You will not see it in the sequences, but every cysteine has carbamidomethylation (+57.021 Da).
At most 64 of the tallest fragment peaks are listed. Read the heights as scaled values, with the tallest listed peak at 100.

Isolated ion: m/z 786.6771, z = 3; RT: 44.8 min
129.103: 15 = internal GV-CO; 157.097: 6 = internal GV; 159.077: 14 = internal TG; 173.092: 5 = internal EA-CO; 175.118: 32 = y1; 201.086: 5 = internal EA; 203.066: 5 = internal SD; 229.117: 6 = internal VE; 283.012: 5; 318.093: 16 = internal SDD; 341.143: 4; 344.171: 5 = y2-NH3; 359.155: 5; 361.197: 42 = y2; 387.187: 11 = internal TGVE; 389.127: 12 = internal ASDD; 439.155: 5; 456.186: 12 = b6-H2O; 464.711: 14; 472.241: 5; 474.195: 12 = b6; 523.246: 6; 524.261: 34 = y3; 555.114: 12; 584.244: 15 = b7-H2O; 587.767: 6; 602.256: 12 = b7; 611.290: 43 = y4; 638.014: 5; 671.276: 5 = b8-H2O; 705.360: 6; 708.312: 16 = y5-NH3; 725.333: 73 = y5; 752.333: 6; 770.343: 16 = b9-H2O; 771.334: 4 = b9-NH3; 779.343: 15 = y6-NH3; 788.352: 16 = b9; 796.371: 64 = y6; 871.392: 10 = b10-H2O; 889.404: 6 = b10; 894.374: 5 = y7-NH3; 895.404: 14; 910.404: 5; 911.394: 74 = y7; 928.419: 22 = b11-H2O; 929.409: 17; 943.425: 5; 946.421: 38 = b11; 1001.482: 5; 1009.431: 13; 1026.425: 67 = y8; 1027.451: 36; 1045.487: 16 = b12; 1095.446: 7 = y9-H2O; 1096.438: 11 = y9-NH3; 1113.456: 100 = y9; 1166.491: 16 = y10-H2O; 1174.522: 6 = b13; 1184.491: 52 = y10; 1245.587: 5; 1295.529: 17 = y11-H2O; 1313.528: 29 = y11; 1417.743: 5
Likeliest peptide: GSGSGQQSVTGVEASDDANSYWR, 0.99
Mods: none | Monoisotopic mass: 2357.0156 Da | Error: -2.6 ppm | Backbone bonds with an ion: 16 of 22 | Species: Homo sapiens | Precursor neutral mass: 2357.009 Da

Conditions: The sample was obtained from Homo sapiens. MS/MS fragmentation: HCD.